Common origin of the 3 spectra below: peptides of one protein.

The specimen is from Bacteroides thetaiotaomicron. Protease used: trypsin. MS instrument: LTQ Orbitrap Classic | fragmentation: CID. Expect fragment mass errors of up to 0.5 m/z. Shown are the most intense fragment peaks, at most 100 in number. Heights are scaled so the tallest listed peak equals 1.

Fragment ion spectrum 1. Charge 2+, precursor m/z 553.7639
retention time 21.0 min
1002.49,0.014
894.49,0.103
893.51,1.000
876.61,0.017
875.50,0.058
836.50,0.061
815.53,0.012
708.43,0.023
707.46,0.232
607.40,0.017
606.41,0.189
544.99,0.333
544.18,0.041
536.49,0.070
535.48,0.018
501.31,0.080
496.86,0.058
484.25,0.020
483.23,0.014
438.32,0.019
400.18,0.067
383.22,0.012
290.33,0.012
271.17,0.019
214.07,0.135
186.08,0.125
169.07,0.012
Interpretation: NVGETPNGYR (0.99)
Explained peaks: a2 (186.08), b2 (214.07), b3 (271.17), b4-NH3 (383.22), b4 (400.18), b5-NH3 (484.25), y9++ (496.86), b5 (501.31), parent-H2O++ (544.99), y5 (606.41), y5 M+1 (607.40), y6 (707.46), y6 M+1 (708.43), y7 (836.50), y8-H2O (875.50), y8-H2O M+1 (876.61), y8 (893.51), y8 M+1 (894.49)

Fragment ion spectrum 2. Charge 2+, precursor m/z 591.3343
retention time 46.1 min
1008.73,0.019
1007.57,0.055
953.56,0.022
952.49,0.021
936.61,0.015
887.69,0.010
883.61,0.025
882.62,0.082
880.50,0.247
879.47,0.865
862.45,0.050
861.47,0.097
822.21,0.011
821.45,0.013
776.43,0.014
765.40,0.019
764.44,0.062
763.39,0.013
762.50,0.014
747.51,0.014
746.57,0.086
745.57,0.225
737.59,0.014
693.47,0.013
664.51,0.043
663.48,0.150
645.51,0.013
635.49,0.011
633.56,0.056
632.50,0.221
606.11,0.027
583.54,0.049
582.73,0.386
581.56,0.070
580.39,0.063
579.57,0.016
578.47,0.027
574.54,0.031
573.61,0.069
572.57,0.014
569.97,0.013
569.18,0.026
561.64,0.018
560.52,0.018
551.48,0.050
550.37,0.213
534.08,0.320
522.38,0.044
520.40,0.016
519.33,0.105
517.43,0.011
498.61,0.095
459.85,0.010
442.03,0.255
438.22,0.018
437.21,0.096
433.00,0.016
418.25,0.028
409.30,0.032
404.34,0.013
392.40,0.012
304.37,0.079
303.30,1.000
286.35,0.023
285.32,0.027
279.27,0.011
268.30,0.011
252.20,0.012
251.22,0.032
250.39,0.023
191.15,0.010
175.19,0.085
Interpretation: DALHLLTDKR (0.99)
Explained peaks: y1 (175.19), y2-H2O (285.32), y2 (303.30), a4 (409.30), y3 (418.25), b4 (437.21), b4 M+1 (438.22), y7++ (442.03), y8++ (498.61), y4 (519.33), y4 M+1 (520.40), a5 (522.38), y9++ (534.08), b5 (550.37), b5 M+1 (551.48), parent-H2O++ (582.73), y5 (632.50), y5 M+1 (633.56), b6 (663.48), b6 M+1 (664.51), y6 (745.57), y6 M+1 (746.57), b7 (764.44), b7 M+1 (765.40), b8-H2O (861.47), b8-H2O M+1 (862.45), b8 (879.47), b8 M+1 (880.50), y7 (882.62), y7 M+1 (883.61), b9 (1007.57), b9 M+1 (1008.73)

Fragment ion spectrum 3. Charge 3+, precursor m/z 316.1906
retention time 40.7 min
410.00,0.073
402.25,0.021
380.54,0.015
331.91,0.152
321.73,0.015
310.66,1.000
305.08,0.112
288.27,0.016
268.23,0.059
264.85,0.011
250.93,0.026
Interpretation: KRPYNLR (0.99)
Explained peaks: b2-NH3 (268.23), y5++ (331.91), y3 (402.25), y6++ (410.00)

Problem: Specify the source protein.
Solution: AraC family transcriptional regulator (BatF92_31980, A0A0P0F2J8).

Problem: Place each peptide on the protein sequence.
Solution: KRPYNLR (15-21), DALHLLTDKR (100-109), NVGETPNGYR (137-146).

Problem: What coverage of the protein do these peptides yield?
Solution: 27 of 154 amino acid residues (18%).